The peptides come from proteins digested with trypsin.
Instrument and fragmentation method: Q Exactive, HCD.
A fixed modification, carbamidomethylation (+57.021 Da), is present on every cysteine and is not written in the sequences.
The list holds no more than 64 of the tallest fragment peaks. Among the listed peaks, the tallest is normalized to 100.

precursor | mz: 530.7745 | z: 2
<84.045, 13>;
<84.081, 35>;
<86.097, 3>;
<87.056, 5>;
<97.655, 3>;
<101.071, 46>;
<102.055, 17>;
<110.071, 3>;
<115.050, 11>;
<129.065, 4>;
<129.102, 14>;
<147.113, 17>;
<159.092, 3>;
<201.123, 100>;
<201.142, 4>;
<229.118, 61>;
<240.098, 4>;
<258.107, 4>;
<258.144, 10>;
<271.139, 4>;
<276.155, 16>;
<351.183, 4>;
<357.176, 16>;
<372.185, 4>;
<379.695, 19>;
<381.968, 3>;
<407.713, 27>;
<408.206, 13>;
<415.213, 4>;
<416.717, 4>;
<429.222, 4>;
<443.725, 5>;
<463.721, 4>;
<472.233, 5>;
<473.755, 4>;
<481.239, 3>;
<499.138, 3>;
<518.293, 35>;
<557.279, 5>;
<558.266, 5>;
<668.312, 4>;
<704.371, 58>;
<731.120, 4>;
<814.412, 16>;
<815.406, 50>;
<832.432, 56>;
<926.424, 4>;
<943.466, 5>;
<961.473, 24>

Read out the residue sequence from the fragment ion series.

From precursor m/z 530.7745 and charge 2+, the neutral mass comes to 1059.534 Da.

y series, read from the C-terminus, starting from water plus a proton (19.018):
y1 147.113: +128.095 = K
y2 276.155: +129.042 = E
y 518.293: +242.138 = maybe E + L/I, or K + N; order not shown
y 704.371: +186.078 = W
y 832.432: +128.061 = Q
y 961.473: +129.041 = E
From the final y ion to the whole peptide (MH+): 99.07 = V

b series (read from the N-terminus; start 1.007, a proton):
b2 229.118: +228.111 = maybe D + L/I, or E + V, or M + P; order not shown
b3 357.176: +128.058 = Q

Reading, N- to C-terminus: VEQW[242.138 Da]EK (unresolved stretches are given as masses).

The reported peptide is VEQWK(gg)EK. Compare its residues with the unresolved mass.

The gap of 242.138 is K(gg), calculated 242.138.
Whole peptide: calculated 1059.535 Da, measured 1059.534.

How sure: 0.99
Marked peaks:
147.113	y1 +K
276.155	y2 +E
518.293	y3 +K(gg)
704.371	y4 +W
832.432	y5 +Q
416.717	y5++
961.473	y6 +E
481.239	y6++
229.118	b2 +VE
357.176	b3 +Q
129.102	y1-H2O
258.144	y2-H2O
814.412	y5-H2O
815.406	y5-NH3
407.713	y5-H2O++
408.206	y5-NH3++
943.466	y6-H2O
472.233	y6-H2O++
201.123	a2
240.098	EQ-H2O internal
258.107	EQ internal
372.185	K(gg)E internal
429.222	WK(gg) internal
557.279	QWK(gg) internal
558.266	WK(gg)E internal
84.045	imm E-H2O
84.081	imm K-NH3
101.071	imm Q
102.055	imm E
159.092	imm W